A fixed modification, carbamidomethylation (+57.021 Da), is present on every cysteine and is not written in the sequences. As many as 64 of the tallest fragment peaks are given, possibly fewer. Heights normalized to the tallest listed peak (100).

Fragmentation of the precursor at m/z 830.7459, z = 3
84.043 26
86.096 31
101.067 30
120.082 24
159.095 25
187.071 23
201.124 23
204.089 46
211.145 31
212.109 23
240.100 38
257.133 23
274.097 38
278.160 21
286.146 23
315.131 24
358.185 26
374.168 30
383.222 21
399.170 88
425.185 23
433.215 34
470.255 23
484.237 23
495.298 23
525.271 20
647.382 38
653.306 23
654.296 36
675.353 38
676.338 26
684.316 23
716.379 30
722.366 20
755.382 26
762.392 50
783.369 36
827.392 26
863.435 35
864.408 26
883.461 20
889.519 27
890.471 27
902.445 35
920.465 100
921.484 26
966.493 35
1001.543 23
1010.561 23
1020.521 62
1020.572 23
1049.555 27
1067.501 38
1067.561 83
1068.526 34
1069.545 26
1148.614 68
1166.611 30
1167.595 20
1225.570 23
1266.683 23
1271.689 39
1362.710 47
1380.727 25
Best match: GEQQPISSPWDVVFGTSGSEVQR
Chance of being right: 90%
Elemental formula: C108H164N30O38 | Error: +13.5 ppm | Share of listed intensity explained: 16% | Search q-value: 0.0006 | Protein's organism: Homo sapiens | Precursor neutral mass: 2489.216 Da | Residues whose order the peaks leave open: G1-E2, Q4-S8, P9-D11, F14-G15, T16-S17, G18-R23
Labelled peaks: 675.353: y6, 863.435: y8, 1067.501: y10, 187.071: b2, 315.131: b3, 827.392: b8, 1225.570: b11, 286.146: y2-NH3, 902.445: y9-H2O, 425.185: b4-H2O, 86.096: Imm-L/I, 120.082: Imm-F

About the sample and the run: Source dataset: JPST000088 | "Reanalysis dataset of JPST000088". Sample origin: Homo sapiens. Digestion was done with trypsin. The mass spectrometer was TripleTOF 5600.